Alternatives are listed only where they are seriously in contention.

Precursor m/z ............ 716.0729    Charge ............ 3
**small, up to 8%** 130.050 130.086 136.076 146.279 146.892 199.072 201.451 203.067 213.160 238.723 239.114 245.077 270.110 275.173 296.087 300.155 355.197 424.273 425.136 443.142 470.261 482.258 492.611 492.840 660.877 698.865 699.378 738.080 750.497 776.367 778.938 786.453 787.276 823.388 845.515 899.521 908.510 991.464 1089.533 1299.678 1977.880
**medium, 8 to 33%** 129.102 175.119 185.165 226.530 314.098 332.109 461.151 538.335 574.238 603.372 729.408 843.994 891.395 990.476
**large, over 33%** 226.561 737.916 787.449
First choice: LVAGKPAIPPLVVDC(+57.02)ANGVGAK (good)
Mods: carbamidomethylation on C15 | Molecular formula: C96H164N26O27S | Precursor error: -0.5 ppm | Neutral mass: 2145.197 Da | Residues whose order the peaks leave open: L1-V2, A3-I8, P10-L11, C15-V19, G20-K22
Fragment annotation:
| m/z | ion |
|---|---|
| 275.173 | y3 |
| 776.367 | y8 |
| 891.395 | y9 |
| 990.476 | y10 |
| 1089.533 | y11 |
| 1299.678 | y13 |
| 698.865 | y14^2 |
| 213.160 | b2 |
| 750.497 | b8 |
| 424.273 | b9^2 |
| 129.102 | y1-18 |
| 130.086 | y1-17 |
| 300.155 | y7-17^2 |
| 185.165 | a2 |

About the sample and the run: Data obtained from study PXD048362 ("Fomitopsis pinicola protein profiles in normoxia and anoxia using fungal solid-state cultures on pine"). Sample origin: Fomitopsis pinicola. Digestion was done with trypsin. Acquisition instrument: Orbitrap Exploris 480.